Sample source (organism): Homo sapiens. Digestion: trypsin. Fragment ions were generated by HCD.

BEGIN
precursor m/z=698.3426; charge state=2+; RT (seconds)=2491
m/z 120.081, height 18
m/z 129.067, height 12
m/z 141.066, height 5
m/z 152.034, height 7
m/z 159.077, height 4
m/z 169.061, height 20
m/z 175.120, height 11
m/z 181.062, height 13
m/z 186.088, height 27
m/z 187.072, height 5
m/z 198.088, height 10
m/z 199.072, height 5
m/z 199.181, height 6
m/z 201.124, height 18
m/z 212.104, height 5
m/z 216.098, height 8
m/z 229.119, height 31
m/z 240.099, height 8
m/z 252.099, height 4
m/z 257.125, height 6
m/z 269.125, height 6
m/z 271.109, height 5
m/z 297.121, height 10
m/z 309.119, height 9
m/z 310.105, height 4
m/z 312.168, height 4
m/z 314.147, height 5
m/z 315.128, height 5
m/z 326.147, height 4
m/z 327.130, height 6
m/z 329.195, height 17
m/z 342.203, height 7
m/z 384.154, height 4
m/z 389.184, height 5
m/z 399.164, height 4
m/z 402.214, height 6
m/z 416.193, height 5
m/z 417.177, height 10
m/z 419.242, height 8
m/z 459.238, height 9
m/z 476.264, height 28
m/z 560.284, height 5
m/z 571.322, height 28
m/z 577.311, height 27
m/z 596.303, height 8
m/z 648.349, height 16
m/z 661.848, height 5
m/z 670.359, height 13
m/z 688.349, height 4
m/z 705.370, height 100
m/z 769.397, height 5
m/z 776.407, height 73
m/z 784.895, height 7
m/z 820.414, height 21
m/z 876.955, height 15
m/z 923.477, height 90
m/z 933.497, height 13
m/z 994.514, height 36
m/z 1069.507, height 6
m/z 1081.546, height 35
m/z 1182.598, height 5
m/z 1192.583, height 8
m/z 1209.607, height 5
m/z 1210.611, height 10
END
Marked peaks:
175.120: y1 +R
419.242: y3 +PF
476.264: y4 +G
577.311: y5 +T
648.349: y6 +A
705.370: y7 +G
776.407: y8 +A
923.477: y9 +F
994.514: y10 +A
1081.546: y11 +S
1209.607: y12 +Q
186.088: b2 +GQ
314.147: b3 +Q
402.214: y3-NH3
459.238: y4-NH3
560.284: y5-NH3
688.349: y7-NH3
1192.583: y12-NH3
596.303: y12-H2O²⁺
169.061: b2-NH3
297.121: b3-NH3
384.154: b4-NH3
129.067: internal AG
141.066: internal SA-H2O
159.077: internal SA
198.088: internal QS-H2O
216.098: internal QS
257.125: internal QQ
120.081: imm. F
1210.611: y12 13C
Proposed peptide: GQQSAFAGATGPFR picked at isotope +1 [0.85]
PTMs: none | Intensity explained: 66% | Backbone bonds with an ion: 11 of 13 | Protein match: E3 ubiquitin-protein ligase RNF34 (RNF34, Q969K3) | Residues: 27-40 | Species: Homo sapiens | Residues the ladder does not order: G1-Q2, P12-F13